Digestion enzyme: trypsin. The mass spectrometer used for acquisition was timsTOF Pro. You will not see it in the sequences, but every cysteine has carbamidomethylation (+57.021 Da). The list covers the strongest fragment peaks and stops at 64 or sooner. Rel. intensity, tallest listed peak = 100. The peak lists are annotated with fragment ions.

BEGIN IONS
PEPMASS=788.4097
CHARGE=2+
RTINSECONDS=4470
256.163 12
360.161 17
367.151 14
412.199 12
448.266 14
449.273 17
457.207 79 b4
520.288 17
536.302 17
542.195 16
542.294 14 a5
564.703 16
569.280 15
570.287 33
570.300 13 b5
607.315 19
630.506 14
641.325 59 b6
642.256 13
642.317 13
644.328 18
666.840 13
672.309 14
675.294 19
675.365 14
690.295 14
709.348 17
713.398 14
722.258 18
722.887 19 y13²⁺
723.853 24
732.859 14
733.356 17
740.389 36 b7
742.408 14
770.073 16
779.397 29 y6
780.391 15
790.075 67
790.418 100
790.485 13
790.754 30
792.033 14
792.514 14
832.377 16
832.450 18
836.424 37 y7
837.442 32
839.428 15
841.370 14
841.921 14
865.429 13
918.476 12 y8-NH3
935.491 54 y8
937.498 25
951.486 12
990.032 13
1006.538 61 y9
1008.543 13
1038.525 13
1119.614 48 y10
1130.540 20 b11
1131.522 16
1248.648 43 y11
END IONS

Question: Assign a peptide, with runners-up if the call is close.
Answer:
#1 MPVEIAVGEFGLWK 99%

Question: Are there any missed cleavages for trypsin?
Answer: None were missed.